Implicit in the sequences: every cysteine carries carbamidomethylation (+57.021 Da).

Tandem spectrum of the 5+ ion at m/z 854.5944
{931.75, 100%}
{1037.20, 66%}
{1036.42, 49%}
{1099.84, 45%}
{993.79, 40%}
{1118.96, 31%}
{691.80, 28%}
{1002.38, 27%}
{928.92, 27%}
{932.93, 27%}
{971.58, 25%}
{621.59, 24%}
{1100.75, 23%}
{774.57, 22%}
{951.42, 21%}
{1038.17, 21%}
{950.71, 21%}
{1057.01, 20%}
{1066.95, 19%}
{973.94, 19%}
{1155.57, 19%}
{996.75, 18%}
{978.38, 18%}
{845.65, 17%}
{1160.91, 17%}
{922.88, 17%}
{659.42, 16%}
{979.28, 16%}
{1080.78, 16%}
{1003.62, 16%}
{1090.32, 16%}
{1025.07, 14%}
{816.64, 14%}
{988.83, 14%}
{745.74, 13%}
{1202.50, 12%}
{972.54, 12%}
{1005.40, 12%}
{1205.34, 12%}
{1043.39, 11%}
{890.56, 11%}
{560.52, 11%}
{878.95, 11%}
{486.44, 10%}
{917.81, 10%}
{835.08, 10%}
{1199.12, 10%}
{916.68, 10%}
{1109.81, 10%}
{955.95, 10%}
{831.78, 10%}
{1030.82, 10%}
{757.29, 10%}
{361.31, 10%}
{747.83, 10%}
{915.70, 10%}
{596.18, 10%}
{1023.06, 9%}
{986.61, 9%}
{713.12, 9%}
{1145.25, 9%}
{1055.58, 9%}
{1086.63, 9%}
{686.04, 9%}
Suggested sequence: TEMEWLQNMEEAERPPLLPIPENMSYVSAADVQAWR, carrying a calcium ion in place of two protons (+37.947 Da) at an undetermined site - 40%
Observed mass: 4267.936 Da
Peak labels: {"y2": 361.31, "y5": 659.42, "y6": 774.57, "y16++": 931.75, "b16++ or y9-NH3": 986.61, "y18++ or y27+++": 1036.42, "b18++": 1099.84}

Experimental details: The sample originates from Trypanosoma brucei brucei TREU927. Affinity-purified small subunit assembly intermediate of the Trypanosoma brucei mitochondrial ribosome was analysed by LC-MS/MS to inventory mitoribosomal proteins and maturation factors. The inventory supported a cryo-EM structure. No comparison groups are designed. Sample conditions: strain: TREU927; material: affinity-purified mitoribosomal small subunit assembly intermediate. Proteins were digested with trypsin. Note that the instrument was LTQ Orbitrap Elite. Low-resolution MS/MS; allow 0.5 m/z on fragment masses.